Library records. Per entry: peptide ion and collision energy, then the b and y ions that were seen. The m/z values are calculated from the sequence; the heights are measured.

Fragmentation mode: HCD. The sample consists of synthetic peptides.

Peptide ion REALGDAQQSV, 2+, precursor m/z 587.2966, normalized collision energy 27
- 118.086/1171 [y1]
- 205.118/5054 [y2]
- 286.151/361 [b2]
- 321.664/494 [b6++]
- 333.177/1486 [y3]
- 357.182/3936 [b7++]
- 357.188/3936 [b3]
- 421.212/1918 [b8++]
- 461.235/268 [y4]
- 470.272/2673 [b4]
- 485.241/2382 [b9++]
- 527.294/981 [b5]
- 528.757/3191 [b10++]
- 532.273/93 [y5]
- 642.321/6592 [b6]
- 704.321/177 [y7]
- 713.358/6050 [b7]
- 817.405/142 [y8]
- 841.416/10000 [b8]
- 969.475/6094 [b9]
- 1056.507/608 [b10]

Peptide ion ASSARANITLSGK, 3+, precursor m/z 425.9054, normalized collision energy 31
- 147.113/2627 [y1]
- 159.076/2440 [b2]
- 202.629/75 [y4++]
- 204.134/3687 [y2]
- 291.166/5820 [y3]
- 329.667/105 [b7++]
- 404.250/2408 [y4]
- 473.247/175 [b5]
- 480.285/358 [y9++]
- 505.298/2371 [y5]
- 515.804/1650 [y10++]
- 559.320/10000 [y11++]
- 565.302/73 [b12++]
- 602.836/7271 [y12++]
- 618.382/330 [y6]
- 658.327/1266 [b7]
- 732.425/146 [y7]
- 771.411/199 [b8]
- 803.462/285 [y8]
- 872.458/73 [b9]

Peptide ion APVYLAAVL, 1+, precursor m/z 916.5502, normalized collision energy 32
- 169.097/2144 [b2]
- 231.170/538 [y2]
- 268.166/3428 [b3]
- 431.229/4893 [b4]
- 544.313/8687 [b5]
- 615.350/10000 [b6]
- 686.387/4558 [b7]
- 785.456/1366 [b8]

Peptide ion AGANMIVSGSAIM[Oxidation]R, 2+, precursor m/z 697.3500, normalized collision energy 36
- 129.066/1857 [b2]
- 175.119/3301 [y1]
- 200.103/1653 [b3]
- 314.146/3074 [b4]
- 369.184/4326 [y7++]
- 445.186/4270 [b5]
- 558.270/832 [b6]
- 650.329/2417 [y6]
- 737.361/7446 [y7]
- 744.371/4265 [b8]
- 836.429/10000 [y8]
- 949.514/3262 [y9]

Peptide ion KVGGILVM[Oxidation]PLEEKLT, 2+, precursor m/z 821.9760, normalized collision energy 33
- 120.066/600 [y1]
- 228.171/2938 [b2]
- 233.150/2347 [y2]
- 285.192/1281 [b3]
- 334.229/419 [b7++]
- 342.214/1092 [b4]
- 361.245/5640 [y3]
- 407.746/3631 [b8++]
- 455.298/6796 [b5]
- 456.273/1256 [b9++]
- 490.287/2689 [y4]
- 512.815/653 [b10++]
- 568.382/5263 [b6]
- 577.336/596 [b11++]
- 619.330/1397 [y5]
- 641.857/469 [b12++]
- 667.450/10000 [b7]
- 705.905/439 [b13++]
- 708.394/255 [y13++]
- 762.447/4465 [b14++]
- 814.486/9908 [b8]
- 829.467/4911 [y7]
- 911.538/302 [b9]
- 976.502/1522 [y8]
- 1024.622/2567 [b10]
- 1075.570/835 [y9]
- 1153.665/3252 [b11]
- 1188.654/905 [y10]
- 1282.708/3421 [b12]
- 1410.802/488 [b13]
- 1415.781/610 [y13]

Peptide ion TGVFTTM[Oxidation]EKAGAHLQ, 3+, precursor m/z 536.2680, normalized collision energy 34
- 147.076/3706 [y1]
- 159.076/10000 [b2]
- 258.145/4490 [b3]
- 260.160/4177 [y2]
- 397.219/2252 [y3]
- 405.213/364 [b4]
- 468.257/522 [y4]
- 500.748/1982 [y9++]
- 506.244/257 [b9++]
- 525.278/2013 [y5]
- 551.271/3738 [y10++]
- 596.315/2971 [y6]
- 601.795/5728 [y11++]
- 675.330/7017 [y12++]
- 724.410/2512 [y7]
- 724.864/713 [y13++]
- 753.375/919 [y14++]
- 853.453/2247 [y8]
- 1000.488/1105 [y9]
- 1101.536/1370 [y10]
- 1202.583/488 [y11]
- 1349.652/200 [y12]